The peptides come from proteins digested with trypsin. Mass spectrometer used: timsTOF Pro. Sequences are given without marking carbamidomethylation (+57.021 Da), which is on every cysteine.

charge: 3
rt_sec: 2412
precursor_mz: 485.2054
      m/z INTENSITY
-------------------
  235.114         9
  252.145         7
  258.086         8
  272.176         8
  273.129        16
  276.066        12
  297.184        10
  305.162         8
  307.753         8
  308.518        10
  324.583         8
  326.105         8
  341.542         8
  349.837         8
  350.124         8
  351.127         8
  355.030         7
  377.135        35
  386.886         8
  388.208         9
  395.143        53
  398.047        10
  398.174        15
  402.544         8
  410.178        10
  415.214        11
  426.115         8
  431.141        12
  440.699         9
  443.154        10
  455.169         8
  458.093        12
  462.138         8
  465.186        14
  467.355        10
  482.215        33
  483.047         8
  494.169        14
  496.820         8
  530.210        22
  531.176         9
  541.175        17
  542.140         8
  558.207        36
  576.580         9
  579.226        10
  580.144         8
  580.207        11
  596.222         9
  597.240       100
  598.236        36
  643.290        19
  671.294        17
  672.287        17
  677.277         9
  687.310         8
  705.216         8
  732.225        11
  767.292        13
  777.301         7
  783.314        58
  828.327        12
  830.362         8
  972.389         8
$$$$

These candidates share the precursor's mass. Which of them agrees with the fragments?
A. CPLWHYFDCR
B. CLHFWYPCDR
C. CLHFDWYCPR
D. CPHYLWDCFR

Choice D (CPHYLWDCFR). Totals of matched b and y ions: 2 for A, 0 for B, 1 for C and 8 for D.

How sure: confident, 99%
Annotation:
235.114 → internal-PH
258.086 → b2
305.162 → y2-NH3
377.135 → b3-H2O
395.143 → b3
398.174 → internal-PHY
462.138 → internal-WDC
465.186 → y3-NH3
482.215 → y3
530.210 → a4
558.207 → b4
579.226 → y4-H2O
580.207 → y4-NH3
597.240 → y4
643.290 → a5
671.294 → b5
783.314 → y5
972.389 → b7